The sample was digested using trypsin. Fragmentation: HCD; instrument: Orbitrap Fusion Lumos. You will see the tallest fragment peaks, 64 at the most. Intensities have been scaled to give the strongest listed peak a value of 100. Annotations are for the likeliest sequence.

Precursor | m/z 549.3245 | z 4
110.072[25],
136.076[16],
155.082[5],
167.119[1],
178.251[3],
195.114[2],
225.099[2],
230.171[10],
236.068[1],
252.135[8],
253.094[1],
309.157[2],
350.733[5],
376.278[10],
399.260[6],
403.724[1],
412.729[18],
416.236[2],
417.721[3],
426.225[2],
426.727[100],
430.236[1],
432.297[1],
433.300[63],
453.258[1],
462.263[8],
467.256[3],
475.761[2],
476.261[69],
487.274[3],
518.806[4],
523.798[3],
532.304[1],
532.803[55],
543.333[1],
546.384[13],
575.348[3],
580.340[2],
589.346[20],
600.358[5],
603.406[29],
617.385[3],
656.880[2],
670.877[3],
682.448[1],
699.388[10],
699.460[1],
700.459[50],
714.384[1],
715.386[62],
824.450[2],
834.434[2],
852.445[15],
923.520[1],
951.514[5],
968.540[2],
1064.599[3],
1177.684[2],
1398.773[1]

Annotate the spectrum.
376.28: y_1, 433.30: y_2, 546.38: y_3, 603.41: y_4, 700.46: y_5, 350.73: y_5^2, 399.26: y_6^2, 416.24: b_2, 487.27: b_3, 600.36: b_4, 715.39: b_5, 852.45: b_6, 426.73: b_6^2, 951.51: b_7, 476.26: b_7^2, 1064.60: b_8, 532.80: b_8^2, 1177.68: b_9, 589.35: b_9^2, 670.88: b_10^2, 699.39: b_11^2, 834.43: b_6-H2O, 417.72: b_6-H2O^2, 467.26: b_7-H2O^2, 523.80: b_8-H2O^2, 580.34: b_9-H2O^2, 824.45: a_6, 923.52: a_7, 155.08: int. GP, 167.12: int. PP-CO, 195.11: int. PP, 225.10: int. DH-CO, 252.14: int. GPP, 253.09: int. DH, 309.16: int. GPPG, 110.07: imm H, 136.08: imm Y, 230.17: whole tag

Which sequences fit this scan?
1) (tmt)-GEALDHVLLYGPPGLGK(tmt) (99%)